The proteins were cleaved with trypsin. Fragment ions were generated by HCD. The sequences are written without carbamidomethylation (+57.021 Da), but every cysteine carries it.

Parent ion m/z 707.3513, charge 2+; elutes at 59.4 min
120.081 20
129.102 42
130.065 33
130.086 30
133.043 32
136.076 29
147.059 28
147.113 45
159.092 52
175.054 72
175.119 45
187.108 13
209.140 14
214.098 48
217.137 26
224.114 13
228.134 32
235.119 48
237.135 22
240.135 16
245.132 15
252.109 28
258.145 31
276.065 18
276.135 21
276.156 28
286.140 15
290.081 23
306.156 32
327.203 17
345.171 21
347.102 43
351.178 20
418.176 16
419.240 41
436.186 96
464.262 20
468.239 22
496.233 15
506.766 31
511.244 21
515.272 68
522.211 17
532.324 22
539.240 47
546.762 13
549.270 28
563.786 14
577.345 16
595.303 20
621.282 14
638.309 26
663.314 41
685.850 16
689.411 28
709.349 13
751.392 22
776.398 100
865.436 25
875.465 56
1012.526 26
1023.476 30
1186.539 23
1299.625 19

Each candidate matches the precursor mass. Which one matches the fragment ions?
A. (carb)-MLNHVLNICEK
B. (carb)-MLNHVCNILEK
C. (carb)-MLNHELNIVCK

Pick A, (carb)-MLNHVLNICEK. b and y ions matched to peaks: 15 for A, 10 for B and 7 for C.

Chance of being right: 99%
Explained peaks: 129.102 is y1-H2O+, 130.086 is y1-NH3+, 133.043 is Imm-C(cam), 147.059 is a1+, 147.113 is y1+, 175.054 is b1+, 209.140 is int HV-CO, 224.114 is int NH-CO, 228.134 is int LN, 237.135 is int HV, 252.109 is int NH, 258.145 is y2-H2O+, 276.156 is y2+, 290.081 is int CE, 327.203 is int VLN, 351.178 is int NHV, 418.176 is y3-H2O+, 436.186 is y3+, 464.262 is int LNHV, 506.766 is y8++, 511.244 is a4+, 522.211 is b4-NH3+, 539.240 is b4+, 549.270 is y4+, 563.786 is y9++, 621.282 is b5-NH3+, 638.309 is b5+, 663.314 is y5+, 751.392 is b6+, 776.398 is y6+, 865.436 is b7+, 875.465 is y7+, 1012.526 is y8+